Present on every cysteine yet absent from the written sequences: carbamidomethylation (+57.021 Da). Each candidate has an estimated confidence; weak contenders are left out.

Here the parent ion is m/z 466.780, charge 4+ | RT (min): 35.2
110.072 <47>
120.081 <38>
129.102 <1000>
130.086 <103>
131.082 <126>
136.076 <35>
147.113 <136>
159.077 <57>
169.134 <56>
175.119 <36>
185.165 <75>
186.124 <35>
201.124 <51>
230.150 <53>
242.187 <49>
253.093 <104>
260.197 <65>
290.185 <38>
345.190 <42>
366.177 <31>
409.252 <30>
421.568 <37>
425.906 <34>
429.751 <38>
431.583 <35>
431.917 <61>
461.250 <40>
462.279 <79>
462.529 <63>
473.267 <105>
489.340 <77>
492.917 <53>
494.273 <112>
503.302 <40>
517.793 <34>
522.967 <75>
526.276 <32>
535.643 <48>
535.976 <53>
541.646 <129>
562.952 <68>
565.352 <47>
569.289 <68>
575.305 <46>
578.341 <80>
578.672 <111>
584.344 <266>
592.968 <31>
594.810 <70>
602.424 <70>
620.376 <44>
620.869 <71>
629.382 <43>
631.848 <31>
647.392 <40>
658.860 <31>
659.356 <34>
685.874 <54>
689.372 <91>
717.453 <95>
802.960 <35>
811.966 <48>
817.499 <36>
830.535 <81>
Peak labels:
mz,ion
110.072,H immonium
129.102,y1-H2O
130.086,y1-NH3
147.113,y1
242.187,b2
260.197,y2
366.177,int DHI
421.568,b11+++
462.279,parent-H2O++++
462.529,parent-NH3++++
489.340,y4
494.273,b4
503.302,y13+++
517.793,b9++
535.643,b14+++
535.976,b14+++ M+1
541.646,y14+++
565.352,y10++
584.344,y15+++
602.424,y5
620.376,y11-H2O++
620.869,y11-NH3++
629.382,y11++
631.848,b11++
717.453,y6
802.960,b14++
811.966,y14++
830.535,y7
Proposed peptide: IKDHIQNGKLDLTKLK (confidence 0.99)
Mods: none
Chemical formula: C83H146N24O24
Calculated monoisotopic mass: 1863.0942 Da
Bond coverage: 12 of 15
Protein match: Nucleolar RNA helicase 2 (DDX21, Q9NR30)
Protein positions: 319-334
Neutral mass: 1863.091 Da

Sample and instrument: Source species: Homo sapiens. The sample: strain: K562; material: nuclear fraction; extract: total protein; method: nanoLC-MS/MS Q Exactive Plus, data-dependent; fraction: unfractionated. Digestion was done with trypsin. Ions fragmented via HCD.